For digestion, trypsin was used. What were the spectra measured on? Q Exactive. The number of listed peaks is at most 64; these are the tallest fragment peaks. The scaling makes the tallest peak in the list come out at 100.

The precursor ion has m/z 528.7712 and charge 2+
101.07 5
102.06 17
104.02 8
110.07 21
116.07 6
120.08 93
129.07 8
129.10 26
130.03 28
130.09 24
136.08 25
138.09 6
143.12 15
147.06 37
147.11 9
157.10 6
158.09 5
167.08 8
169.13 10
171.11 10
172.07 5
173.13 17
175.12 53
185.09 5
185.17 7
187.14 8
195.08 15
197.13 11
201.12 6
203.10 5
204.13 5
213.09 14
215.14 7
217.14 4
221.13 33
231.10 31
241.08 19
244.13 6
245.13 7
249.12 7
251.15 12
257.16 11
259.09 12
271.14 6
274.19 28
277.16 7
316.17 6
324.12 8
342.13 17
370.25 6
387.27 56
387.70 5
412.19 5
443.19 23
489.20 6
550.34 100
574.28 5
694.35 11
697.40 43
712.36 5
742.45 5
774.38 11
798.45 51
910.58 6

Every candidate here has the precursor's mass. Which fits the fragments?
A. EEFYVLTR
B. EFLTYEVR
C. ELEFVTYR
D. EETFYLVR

It's D: EETFYLVR. Matched b and y fragment ions: 3 for A, 2 for B, 1 for C and 7 for D.

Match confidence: 0.99
Explained peaks:
a1: 102.06
imm. F: 120.08
imm. Y: 136.08
y1-NH3: 158.09
y1: 175.12
internal TF-CO: 221.13
a2: 231.10
b2-H2O: 241.08
internal TF: 249.12
y2-NH3: 257.16
b2: 259.09
y2: 274.19
internal YL: 277.16
b3-H2O: 342.13
y3-NH3: 370.25
y3: 387.27
internal TFY: 412.19
b4-H2O: 489.20
y4: 550.34
y5: 697.40
y6: 798.45